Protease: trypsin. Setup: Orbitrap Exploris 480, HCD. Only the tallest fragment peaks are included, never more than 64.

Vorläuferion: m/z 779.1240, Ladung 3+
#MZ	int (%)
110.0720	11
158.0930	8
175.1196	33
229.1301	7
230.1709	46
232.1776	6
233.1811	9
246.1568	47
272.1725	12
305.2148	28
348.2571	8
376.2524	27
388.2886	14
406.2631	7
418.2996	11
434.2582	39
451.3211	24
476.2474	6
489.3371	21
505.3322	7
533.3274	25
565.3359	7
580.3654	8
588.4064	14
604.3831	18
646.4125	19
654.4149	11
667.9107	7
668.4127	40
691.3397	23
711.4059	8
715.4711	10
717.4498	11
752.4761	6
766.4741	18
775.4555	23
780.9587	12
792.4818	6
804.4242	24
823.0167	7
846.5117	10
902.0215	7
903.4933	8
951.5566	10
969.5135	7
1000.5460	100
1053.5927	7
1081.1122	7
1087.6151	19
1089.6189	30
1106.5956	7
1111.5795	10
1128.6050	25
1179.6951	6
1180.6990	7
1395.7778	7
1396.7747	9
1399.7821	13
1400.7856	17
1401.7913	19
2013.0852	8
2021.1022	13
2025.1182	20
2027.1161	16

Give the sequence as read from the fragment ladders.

In neutral form, the 3+ precursor at m/z 779.1240 has a mass of 2334.350 Da.

y series, C-terminal residue first, counted from water plus a proton (19.018):
y1 175.1196: +156.1018 = R
y2 246.1568: +71.0372 = A
y4 476.2474: +230.0906 = perhaps E + T, or M + V (order unknown)
y6 691.3397: +215.0923 = perhaps N + T, or Q + S (order unknown)
y7 804.4242: +113.0845 = L/I
y8 903.4933: +99.0691 = V
y9 1000.5460: +97.0527 = P
y10 1128.6050: +128.0590 = Q
Delta (MH+ - last y): 1206.75 = residues not identified by this step

b series, N-terminal residue first, counted from a proton (1.007):
b1 434.2582: +433.2509 = E with the terminal +304.21
b2 533.3274: +99.0692 = V
b3 646.4125: +113.0851 = L/I
b4 775.4555: +129.0430 = E

The complement of y 1128.6050 lies 432.30 from b 775.4555: K(+304.21)

Together the steps give (tmtpro)-EVLEK(tmtpro)QPVL[215.0923 Da][230.0906 Da]AR, with each open stretch written as its mass. L stands for leucine or isoleucine, which have the same mass.

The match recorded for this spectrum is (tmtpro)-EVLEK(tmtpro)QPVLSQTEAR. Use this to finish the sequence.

- SQ: calculated 215.091, observed 215.0923
- TE: calculated 230.090, observed 230.0906
Its calculated mass is 2334.340 Da, and the precursor gives 2334.350.

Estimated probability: 99%
Ion assignments:
1000.5460,y9
246.1568,y2
668.4127,b6^2
434.2582,b1
175.1196,y1
305.2148,intact tag
533.3274,b2
1128.6050,y10
804.4242,y7
691.3397,y6
775.4555,b4
646.4125,b3
604.3831,b5^2
766.4741,b8^2
780.9587,y11^2
951.5566,y14^2
1111.5795,y10-NH3
158.0930,y1-NH3
903.4933,y8
406.2631,a1
902.0215,y13^2
823.0167,b9^2
505.3322,a2
229.1301,y2-NH3
476.2474,y4